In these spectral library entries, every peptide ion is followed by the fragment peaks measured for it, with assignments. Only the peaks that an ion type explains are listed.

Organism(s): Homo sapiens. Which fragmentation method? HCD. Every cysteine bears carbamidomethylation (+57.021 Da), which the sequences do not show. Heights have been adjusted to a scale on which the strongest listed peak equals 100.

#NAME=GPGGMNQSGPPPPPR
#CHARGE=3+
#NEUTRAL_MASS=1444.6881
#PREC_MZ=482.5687
[127.09] 9 a2
[155.08] 6 b2
[175.12] 3 y1
[195.11] 3 internal PP
[212.10] 2 b3
[233.64] 9 y4 2+
[269.13] 2 b4
[272.17] 5 y2
[282.17] 19 y5 2+
[330.70] 29 y6 2+
[369.23] 17 y3
[400.17] 5 b5
[449.25] 6 y4-NH3
[466.28] 67 y4
[514.21] 2 b6
[546.30] 3 y5-NH3
[563.33] 100 y5
[660.38] 17 y6
[712.28] 2 b8-NH3
[717.40] 9 y7
[768.31] 9 b9-H2O
[769.30] 20 b9-NH3
[786.32] 22 b9
[804.43] 7 y8
ID confidence: very strong, 99%

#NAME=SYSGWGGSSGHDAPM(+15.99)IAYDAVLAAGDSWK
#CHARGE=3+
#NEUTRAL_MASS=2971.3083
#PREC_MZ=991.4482
[136.08] 17 imm. Y
[159.09] 27 imm. W
[223.11] 68 a2
[245.10] 18 internal PM(+15.99)
[251.10] 33 b2
[333.19] 15 y2
[338.14] 11 b3
[350.13] 12 internal AYD
[358.18] 13 internal PM(+15.99)I
[377.15] 13 b4-H2O
[420.23] 29 y3
[429.22] 10 internal APM(+15.99)I
[553.24] 24 a5
[581.24] 11 b5
[592.28] 51 y5
[663.31] 66 y6
[707.31] 10 internal PM(+15.99)IAYD
[734.35] 87 y7
[738.29] 10 b15-H2O 2+
[747.29] 27 b15 2+
[803.84] 18 b16 2+
[839.35] 17 b17 2+
[847.43] 100 y8
[862.42] 13 y16 2+
[946.51] 44 y9
[978.40] 13 b19 2+
[1013.92] 12 b20 2+
[1017.54] 41 y10
[1132.57] 47 y11
[1196.55] 31 y24 2+
[1249.49] 29 b13
[1295.63] 56 y12
[1366.67] 27 y13
ID confidence: very strong, 99%

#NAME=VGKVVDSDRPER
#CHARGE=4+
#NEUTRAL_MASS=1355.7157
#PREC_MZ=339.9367
[129.10] 87 a2
[175.12] 19 y1
[186.12] 26 internal GK
[267.18] 5 b3-H2O
[279.16] 28 y4 2+
[285.19] 11 b3
[336.67] 4 y5 2+
[356.26] 8 a4
[380.19] 47 y6 2+
[384.26] 4 b4
[400.88] 3 y10 3+
[401.21] 12 y3
[419.89] 5 y11 3+
[437.70] 34 y7 2+
[487.24] 59 y8 2+
[527.77] 4 y9-H2O 2+
[536.77] 100 y9 2+
[742.35] 5 y6-NH3
[857.37] 12 y7-NH3
ID confidence: very strong, 99%

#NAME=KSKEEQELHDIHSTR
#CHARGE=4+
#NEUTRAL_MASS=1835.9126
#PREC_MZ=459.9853
[110.07] 69 imm. H
[175.12] 19 y1
[198.12] 10 b2-H2O
[216.13] 24 b2
[223.16] 10 internal LH-CO
[241.63] 17 y4-H2O 2+
[250.63] 92 y4 2+
[251.15] 20 internal LH
[253.09] 36 internal HD
[258.11] 12 internal EQ
[276.17] 13 y2
[298.17] 16 y5-H2O 2+
[307.17] 40 y5 2+
[363.20] 100 y3
[366.18] 15 internal LHD
[424.21] 12 y7-H2O 2+
[433.22] 66 y7 2+
[489.76] 21 y8 2+
[500.26] 73 y4
[545.27] 14 y9-H2O 2+
[554.28] 14 y9 2+
[570.28] 19 y14 3+
[604.28] 21 b10-NH3 2+
[609.80] 15 y10-NH3 2+
[612.79] 16 b10 2+
[613.34] 50 y5
[682.83] 10 y11 2+
[728.37] 77 y6
[738.35] 13 y12-H2O 2+
[747.35] 23 y12 2+
[865.42] 29 y7
ID confidence: very strong, 99%

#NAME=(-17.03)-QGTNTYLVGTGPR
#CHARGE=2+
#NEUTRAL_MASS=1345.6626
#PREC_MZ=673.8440
[136.08] 3 imm. Y
[175.12] 3 y1
[198.09] 5 internal TN-H2O
[216.10] 9 internal TN
[255.15] 5 y2-NH3
[270.11] 4 b3
[272.17] 5 y2
[312.17] 6 y3-NH3
[329.20] 18 y3
[356.16] 3 a4
[366.14] 8 b4-H2O
[384.15] 7 b4
[430.24] 11 y4
[467.19] 72 b5-H2O
[469.26] 5 y5-H2O
[470.24] 5 y5-NH3
[485.20] 50 b5
[487.27] 100 y5
[568.33] 4 y6-H2O
[586.33] 64 y6
[630.26] 28 b6-H2O
[648.27] 9 b6
[681.41] 4 y7-H2O
[699.42] 74 y7
[743.34] 4 b7-H2O
[744.33] 6 b7-NH3
[761.35] 5 b7
[862.48] 49 y8
[945.52] 3 y9-H2O
[963.53] 14 y9
ID confidence: very strong, 99%